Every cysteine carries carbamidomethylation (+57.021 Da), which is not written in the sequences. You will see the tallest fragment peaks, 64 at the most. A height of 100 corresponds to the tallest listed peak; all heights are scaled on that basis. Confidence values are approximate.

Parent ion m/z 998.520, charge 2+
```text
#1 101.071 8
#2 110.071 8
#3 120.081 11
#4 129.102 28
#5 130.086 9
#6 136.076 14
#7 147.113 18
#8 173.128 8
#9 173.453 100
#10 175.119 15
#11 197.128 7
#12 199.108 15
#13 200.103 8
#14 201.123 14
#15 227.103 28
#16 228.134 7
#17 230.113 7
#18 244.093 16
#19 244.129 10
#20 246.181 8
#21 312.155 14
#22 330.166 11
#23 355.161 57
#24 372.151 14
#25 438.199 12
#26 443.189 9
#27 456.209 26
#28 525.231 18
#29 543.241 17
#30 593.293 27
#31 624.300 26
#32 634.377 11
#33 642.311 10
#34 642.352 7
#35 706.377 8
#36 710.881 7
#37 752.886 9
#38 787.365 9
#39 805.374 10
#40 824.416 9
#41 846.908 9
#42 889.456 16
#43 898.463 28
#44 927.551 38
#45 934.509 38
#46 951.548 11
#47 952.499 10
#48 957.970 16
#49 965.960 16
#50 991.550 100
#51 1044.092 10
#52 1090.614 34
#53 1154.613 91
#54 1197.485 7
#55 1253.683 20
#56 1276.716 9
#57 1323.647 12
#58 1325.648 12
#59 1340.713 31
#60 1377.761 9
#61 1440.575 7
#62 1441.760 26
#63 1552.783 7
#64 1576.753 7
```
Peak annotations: 147.113 is y1 +K; 246.181 is y2 +V; 634.377 is y6; 991.550 is y9 +PLM[Oxidation]; 1154.613 is y10 +Y; 1253.683 is y11 +V; 1340.713 is y12 +S; 1441.760 is y13 +T; 898.463 is y16^2 +PEQ; 201.123 is b2 +LS; 129.102 is y1-18; 130.086 is y1-17; 927.551 is y9-64; 1090.614 is y10-64; 1276.716 is y12-64; 1377.761 is y13-64; 1552.783 is y14-17; 889.456 is y16-18^2; 824.416 is b8-18; 173.128 is a2; 355.161 is internal PEQ; 456.209 is internal PEQT; 543.241 is internal PEQTS; 642.311 is internal PEQTSV; 101.071 is immonium Q; 136.076 is immonium Y
Best match: LSPEQTSVYPLM[Oxidation]TSSLVK (prob. 98%)
Chemical formula: C88H146N20O30S | Calculated mass: 1995.0234 Da | Bonds covered: 9 of 17 | Neutral mass: 1995.025 Da | Order not shown by the fragments: L1-S2, P3-Q5, P10-M12, T13-L16

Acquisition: The study's record names Sulfurospirillum multivorans and Sulfurospirillum cavolei NBRC 109482. Recorded for this sample: material: cells; extract: crude extract, short SDS gel cleanup. Digestion was done with trypsin. Tandem mass spectra were obtained on Orbitrap Fusion by means of HCD fragmentation.